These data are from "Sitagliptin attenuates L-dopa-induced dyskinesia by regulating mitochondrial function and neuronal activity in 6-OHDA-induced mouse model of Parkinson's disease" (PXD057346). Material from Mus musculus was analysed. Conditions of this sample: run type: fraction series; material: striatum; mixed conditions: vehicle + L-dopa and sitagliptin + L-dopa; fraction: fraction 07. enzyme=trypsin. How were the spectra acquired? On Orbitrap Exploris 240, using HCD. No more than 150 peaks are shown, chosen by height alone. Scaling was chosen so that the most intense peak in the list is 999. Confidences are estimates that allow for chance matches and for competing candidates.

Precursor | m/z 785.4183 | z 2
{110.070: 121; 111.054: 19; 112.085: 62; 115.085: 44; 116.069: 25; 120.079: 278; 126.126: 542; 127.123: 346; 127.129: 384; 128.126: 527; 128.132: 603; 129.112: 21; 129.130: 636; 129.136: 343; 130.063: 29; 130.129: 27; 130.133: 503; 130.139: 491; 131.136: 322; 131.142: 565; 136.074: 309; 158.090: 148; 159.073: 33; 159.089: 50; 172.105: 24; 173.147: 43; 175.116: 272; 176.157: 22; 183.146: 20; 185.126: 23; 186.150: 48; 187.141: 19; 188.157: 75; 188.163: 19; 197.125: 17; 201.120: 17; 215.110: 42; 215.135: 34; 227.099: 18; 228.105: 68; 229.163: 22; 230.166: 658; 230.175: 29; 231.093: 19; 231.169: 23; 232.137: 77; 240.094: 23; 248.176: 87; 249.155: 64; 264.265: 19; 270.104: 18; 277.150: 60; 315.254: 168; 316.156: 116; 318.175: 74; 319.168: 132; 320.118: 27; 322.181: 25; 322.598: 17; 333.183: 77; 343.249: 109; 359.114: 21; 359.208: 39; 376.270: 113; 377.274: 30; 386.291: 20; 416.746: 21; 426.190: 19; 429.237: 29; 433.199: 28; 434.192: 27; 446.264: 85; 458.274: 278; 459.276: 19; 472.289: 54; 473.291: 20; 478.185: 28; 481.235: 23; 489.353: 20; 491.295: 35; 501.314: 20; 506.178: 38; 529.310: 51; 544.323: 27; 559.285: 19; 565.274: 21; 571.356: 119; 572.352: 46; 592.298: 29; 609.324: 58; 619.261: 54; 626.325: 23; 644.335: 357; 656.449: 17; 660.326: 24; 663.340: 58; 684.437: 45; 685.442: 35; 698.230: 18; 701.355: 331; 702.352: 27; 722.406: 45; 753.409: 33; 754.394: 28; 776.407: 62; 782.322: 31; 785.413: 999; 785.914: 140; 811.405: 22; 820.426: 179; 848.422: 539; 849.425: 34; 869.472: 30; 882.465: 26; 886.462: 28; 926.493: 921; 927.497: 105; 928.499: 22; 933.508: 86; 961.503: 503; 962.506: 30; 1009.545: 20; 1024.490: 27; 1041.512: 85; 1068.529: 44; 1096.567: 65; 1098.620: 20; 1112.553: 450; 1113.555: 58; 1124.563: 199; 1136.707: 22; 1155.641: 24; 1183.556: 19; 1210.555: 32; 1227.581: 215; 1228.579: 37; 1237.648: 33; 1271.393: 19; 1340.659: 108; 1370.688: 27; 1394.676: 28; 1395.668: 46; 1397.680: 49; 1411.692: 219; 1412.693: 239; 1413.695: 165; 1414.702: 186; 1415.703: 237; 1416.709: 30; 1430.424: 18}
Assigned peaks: immonium R-NH3 = 112.085 | immonium F = 120.079 | tag reporter = 126.126 | tag reporter = 127.123 | tag reporter = 127.129 | tag reporter = 128.126 | tag reporter = 128.132 | immonium R = 129.112 | tag reporter = 129.130 | tag reporter = 129.136 | tag reporter = 130.129 | tag reporter = 130.133 | tag reporter = 130.139 | tag reporter = 131.136 | tag reporter = 131.142 | immonium Y = 136.074 | y1-NH3 = 158.090 | internal TG = 159.073 | y1 = 175.116 | internal IT-CO = 187.141 | internal IT-H2O = 197.125 | y2-NH3 = 215.110 | internal IT = 215.135 | tag ion = 230.166 | tag ion M+1 = 231.169 | y2 = 232.137 | internal LY-CO = 249.155 | internal LY = 277.150 | a1 = 315.254 | y3-NH3 = 316.156 | internal GFL = 318.175 | internal DGF = 320.118 | y3 = 333.183 | b1 = 343.249 | internal DADG = 359.114 | y4-NH3 = 429.237 | internal DGFL = 433.199 | y4 = 446.264 | b2 = 458.274 | b2 M+1 = 459.276 | internal GFLY = 481.235 | a3 = 501.314 | b3 = 529.310 | y5-NH3 = 592.298 | y5 = 609.324 | b4-H2O = 626.325 | b4 = 644.335 | b5 = 701.355 | b5 M+1 = 702.352 | y6 = 722.406 | parent-H2O^2+ = 776.407 | parent^2+ = 785.413 | parent^2+ M+1 = 785.914 | a6 = 820.426 | b6 = 848.422 | b6 M+1 = 849.425 | y7 = 869.472 | y8 = 926.493 | y8 M+1 = 927.497 | y8 M+2 = 928.499 | a7 = 933.508 | b7 = 961.503 | b7 M+1 = 962.506 | y9-NH3 = 1024.490 | y9 = 1041.512 | a8 = 1096.567 | y10 = 1112.553 | y10 M+1 = 1113.555 | b8 = 1124.563 | y11-NH3 = 1210.555 | y11 = 1227.581 | y11 M+1 = 1228.579 | b9 = 1237.648
Likeliest peptide: [TMT6plex]-LDADGFLYITGR, 99%
Chemical formula: C69[13C]4H113N16[15N]O21
Calculated monoisotopic mass: 1568.8401 Da
Precursor error: -11.5 ppm
Explained intensity: 79%
From protein: Long-chain-fatty-acid--CoA ligase ACSBG1 (Acsbg1, Q99PU5)
Organism: Mus musculus
Observed mass: 1568.822 Da
Order taken from the database: none